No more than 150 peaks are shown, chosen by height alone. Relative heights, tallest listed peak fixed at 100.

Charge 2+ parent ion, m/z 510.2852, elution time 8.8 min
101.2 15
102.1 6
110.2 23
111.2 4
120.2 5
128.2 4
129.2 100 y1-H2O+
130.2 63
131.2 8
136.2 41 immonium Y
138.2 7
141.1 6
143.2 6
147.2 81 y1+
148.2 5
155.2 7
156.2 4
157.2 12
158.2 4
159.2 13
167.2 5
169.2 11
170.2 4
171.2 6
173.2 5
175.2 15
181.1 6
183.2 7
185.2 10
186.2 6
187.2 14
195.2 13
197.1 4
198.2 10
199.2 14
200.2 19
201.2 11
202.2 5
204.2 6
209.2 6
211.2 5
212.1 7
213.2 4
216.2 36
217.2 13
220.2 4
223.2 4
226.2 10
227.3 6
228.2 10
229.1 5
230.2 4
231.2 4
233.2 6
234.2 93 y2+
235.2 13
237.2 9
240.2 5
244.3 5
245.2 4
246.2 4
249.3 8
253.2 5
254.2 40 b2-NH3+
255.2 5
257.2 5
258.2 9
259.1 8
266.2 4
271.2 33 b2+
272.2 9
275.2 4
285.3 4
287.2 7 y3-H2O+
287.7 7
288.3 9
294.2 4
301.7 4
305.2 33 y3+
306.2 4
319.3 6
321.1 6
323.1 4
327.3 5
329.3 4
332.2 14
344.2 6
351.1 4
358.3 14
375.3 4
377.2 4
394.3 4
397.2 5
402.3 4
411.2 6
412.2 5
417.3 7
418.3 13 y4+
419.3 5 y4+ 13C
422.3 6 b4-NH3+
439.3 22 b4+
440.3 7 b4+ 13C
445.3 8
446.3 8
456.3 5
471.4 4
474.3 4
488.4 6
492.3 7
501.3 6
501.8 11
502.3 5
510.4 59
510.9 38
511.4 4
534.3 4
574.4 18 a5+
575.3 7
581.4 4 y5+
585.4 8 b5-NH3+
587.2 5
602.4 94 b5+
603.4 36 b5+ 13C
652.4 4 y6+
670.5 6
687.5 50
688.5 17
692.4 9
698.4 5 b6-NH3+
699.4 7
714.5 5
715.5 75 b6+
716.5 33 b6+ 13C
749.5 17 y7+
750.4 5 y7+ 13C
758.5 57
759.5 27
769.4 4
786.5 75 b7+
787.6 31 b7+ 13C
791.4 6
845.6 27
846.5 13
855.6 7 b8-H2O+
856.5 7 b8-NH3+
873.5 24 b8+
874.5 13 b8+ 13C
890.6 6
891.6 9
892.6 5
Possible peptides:
1. NRPAYLASK [almost certain]
Modified residues: none
Monoisotopic mass: 1018.5560 Da
Mass error: -0.1 ppm
Share of listed intensity explained: 45%
Backbone bonds with an ion: 7 of 8
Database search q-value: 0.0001
Precursor neutral mass: 1018.556 Da

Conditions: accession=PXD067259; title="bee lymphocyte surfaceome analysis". The analysed material came from Apis mellifera. Sample details: material: hemocytes; extract: cell-surface tryptic shaving peptides. The enzyme used for digestion was trypsin. The instrument was Orbitrap Exploris 240, and the fragmentation method was HCD. Expect fragment mass errors of up to 0.5 m/z.